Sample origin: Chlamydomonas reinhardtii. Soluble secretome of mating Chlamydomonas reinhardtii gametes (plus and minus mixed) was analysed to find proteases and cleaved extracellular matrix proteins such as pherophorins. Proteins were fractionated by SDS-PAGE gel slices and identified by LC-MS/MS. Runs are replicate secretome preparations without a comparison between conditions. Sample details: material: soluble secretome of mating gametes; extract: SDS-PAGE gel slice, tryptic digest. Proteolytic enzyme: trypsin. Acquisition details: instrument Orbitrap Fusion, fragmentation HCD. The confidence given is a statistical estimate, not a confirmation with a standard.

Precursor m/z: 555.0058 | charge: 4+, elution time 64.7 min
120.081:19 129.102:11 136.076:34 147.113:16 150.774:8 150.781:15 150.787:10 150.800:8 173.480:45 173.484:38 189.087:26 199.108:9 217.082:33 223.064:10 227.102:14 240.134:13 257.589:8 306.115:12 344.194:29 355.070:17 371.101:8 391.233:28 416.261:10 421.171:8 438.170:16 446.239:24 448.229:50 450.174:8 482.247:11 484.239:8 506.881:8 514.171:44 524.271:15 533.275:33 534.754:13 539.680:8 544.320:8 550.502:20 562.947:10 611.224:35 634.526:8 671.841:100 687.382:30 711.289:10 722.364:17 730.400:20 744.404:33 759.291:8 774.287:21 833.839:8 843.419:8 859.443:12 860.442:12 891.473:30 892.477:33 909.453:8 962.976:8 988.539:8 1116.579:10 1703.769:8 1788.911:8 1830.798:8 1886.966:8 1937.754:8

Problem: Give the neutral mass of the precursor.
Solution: Taking the proton mass 1.00728 off the m/z and then multiplying by 4 gives 2215.994 Da.

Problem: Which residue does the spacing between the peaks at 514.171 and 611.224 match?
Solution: With a residue mass of 97.053, proline (P) matches the gap of 97.053.

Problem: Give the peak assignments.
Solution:
- y10++, 671.841
- y10+++, 448.229
- b4+, 514.171
- b5+, 611.224
- imm(Y), 136.076
- b6+, 774.287
- precursor-H2O++++, 550.502
- y5+, 730.400
- y11++, 722.364
- b7++, 438.170
- b5++, 306.115
- y6+ isotope, 860.442
- y6+, 859.443
- y3+, 416.261
- y8+, 1116.579
- y4+, 544.320
- b4-CH4SO+, 450.174
- y13-H2O++, 843.419
- internal PEEK, 484.239
- b4++, 257.589

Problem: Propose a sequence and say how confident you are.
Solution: HM(+15.99)NDPYTPEEKEWQQIR, 99%
Another precursor seems to contribute: SEFGPAQPFK/2 at m/z 554.28, with y1+ 147.113, b2+ 217.082, y3+ 391.233, b4+ 421.171, y6+ 687.382, y7+ 744.404, y8+ 891.473